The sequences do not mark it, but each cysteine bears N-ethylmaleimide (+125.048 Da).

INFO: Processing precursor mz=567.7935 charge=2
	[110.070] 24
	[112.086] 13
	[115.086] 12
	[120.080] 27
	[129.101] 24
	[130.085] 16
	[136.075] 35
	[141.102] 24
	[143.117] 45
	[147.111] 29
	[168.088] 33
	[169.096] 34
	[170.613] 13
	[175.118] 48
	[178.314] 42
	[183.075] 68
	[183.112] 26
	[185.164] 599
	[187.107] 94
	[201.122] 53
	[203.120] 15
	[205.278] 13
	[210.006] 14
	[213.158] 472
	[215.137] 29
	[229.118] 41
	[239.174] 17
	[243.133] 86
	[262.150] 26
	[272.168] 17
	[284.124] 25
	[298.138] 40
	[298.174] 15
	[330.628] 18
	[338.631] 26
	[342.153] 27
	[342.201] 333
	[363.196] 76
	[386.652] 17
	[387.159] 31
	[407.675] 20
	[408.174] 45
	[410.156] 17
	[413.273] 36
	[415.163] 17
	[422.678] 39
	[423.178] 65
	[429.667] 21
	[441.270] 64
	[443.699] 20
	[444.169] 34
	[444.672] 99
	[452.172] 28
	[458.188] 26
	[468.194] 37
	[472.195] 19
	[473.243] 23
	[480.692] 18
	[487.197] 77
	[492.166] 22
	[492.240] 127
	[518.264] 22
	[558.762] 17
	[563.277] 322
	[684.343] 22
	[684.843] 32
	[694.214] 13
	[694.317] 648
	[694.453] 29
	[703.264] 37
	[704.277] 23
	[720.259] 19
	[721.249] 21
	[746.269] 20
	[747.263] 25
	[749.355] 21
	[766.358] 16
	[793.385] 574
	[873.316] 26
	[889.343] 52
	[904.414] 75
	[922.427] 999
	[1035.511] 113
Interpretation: VLEVMAETSR - very high
Chemical formula: C47H83N13O17S; Calculated monoisotopic mass: 1133.5751 Da; Cleavages seen: 9 of 9; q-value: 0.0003; Measured neutral mass: 1133.572 Da; Stretches of unproven order: none
What each peak is: imm(R-NH3) at 112.086 | y1 at 175.118 | a2 at 185.164 | int. EV-CO at 201.122 | b2 at 213.158 | int. LE-CO at 215.137 | int. EV at 229.118 | int. LE at 243.133 | y2 at 262.150 | b3 at 342.201 | y3 at 363.196 | a4 at 413.273 | b4 at 441.270 | int. LEVM at 473.243 | y4 at 492.240 | y9^2 at 518.264 | y5 at 563.277 | y6 at 694.317 | y7 at 793.385 | y8-H2O at 904.414 | y8 at 922.427 | y9 at 1035.511

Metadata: Species listed for the study: Yarrowia lipolytica and Rhodotorula toruloides. Sample conditions: strain: IFO0880; material: cells; method: label-free data-dependent acquisition, Orbitrap Fusion Lumos. Cleavage enzyme: trypsin. Peptide fragmentation: HCD.